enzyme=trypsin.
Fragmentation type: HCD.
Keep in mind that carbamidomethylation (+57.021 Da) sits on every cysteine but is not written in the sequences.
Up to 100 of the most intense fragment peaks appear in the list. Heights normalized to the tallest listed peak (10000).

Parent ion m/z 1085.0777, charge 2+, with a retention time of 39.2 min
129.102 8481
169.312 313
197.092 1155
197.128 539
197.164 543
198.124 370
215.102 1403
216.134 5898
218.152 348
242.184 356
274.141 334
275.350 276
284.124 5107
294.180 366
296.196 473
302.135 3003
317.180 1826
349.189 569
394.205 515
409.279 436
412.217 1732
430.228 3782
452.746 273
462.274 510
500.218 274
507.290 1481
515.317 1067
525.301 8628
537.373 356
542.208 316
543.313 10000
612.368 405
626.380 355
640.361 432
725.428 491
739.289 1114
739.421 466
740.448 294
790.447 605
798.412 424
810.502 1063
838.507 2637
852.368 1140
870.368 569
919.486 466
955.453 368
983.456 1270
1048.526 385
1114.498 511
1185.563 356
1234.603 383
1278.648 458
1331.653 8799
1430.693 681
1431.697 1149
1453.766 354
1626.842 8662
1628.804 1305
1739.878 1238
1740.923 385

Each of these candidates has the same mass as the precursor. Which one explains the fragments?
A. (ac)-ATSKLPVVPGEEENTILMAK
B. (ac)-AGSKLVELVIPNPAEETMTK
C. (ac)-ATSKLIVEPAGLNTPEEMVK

Answer: A, (ac)-ATSKLPVVPGEEENTILMAK.

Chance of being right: 99%
Identified fragments: 218.152 [y2], 349.189 [y3], 462.274 [y4], 790.447 [y7], 919.486 [y8], 1048.526 [y9], 1234.603 [y11], 1331.653 [y12], 1430.693 [y13], 1626.842 [y15], 215.102 [b2], 302.135 [b3], 430.228 [b4], 543.313 [b5], 640.361 [b6], 739.421 [b7], 838.507 [b8], 129.102 [y1-H2O], 197.092 [b2-H2O], 284.124 [b3-H2O], 412.217 [b4-H2O], 525.301 [b5-H2O], 274.141 [a3], 515.317 [a5], 612.368 [a6], 810.502 [a8], 197.128 [internal PV], 198.124 [internal SK-H2O], 216.134 [internal SK], 242.184 [internal KL], 296.196 [internal PVV], 317.180 [internal TSK], 409.279 [internal LPVV], 542.208 [internal PGEEE], 1431.697 [y13 13C]